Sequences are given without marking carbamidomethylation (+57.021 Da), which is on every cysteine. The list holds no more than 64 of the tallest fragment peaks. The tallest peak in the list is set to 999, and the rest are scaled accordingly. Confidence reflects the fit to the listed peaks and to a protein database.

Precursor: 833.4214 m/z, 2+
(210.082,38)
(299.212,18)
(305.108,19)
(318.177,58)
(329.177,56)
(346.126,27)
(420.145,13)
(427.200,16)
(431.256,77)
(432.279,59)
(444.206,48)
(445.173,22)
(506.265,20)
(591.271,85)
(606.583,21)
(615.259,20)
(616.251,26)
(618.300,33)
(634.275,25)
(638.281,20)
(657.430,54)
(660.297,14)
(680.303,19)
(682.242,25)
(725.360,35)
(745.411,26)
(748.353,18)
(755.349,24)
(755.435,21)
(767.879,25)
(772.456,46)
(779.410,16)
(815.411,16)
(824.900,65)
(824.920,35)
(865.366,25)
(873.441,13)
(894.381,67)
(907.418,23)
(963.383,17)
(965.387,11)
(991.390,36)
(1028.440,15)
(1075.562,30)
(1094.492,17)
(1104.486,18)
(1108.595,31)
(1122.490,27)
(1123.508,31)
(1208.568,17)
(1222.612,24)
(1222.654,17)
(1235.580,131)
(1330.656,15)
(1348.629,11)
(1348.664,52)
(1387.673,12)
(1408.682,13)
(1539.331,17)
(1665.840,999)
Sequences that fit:
#1 KEADFSTDDLILGKN (high)
Chemical formula: C72H116N18O27; Theoretical neutral mass: 1664.8257 Da; Precursor mass error: +1.5 ppm; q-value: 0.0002; Residues the ladder does not order: K1-E2, S6-D8, G13-N15
Explained peaks:
318.18: y3
431.26: y4
657.43: y6
772.46: y7
1075.56: y10
1222.61: y11
1408.68: y13
329.18: b3
444.21: b4
591.27: b5
894.38: b8
1122.49: b10
1235.58: b11
618.30: b11²⁺
1348.66: b12
755.44: y7-NH3
660.30: b6-H2O
991.39: b9-H2O
1104.49: b10-H2O
1330.66: b12-H2O
1387.67: b13-H2O
1094.49: a10
824.90: parent-NH3²⁺

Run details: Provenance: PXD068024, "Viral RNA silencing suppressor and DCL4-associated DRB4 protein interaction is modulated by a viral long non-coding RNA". Sample source (organism): Nicotiana benthamiana. The sample: material: leaf; treatment: TurboID-EYFP-p14 (bait); extract: streptavidin enrichment of biotinylated proteins; dose: 200 µM biotin; time: 40 h post-infiltration plus 6 h biotin; method: timsTOF Pro 2, DDA. Proteolytic enzyme: trypsin.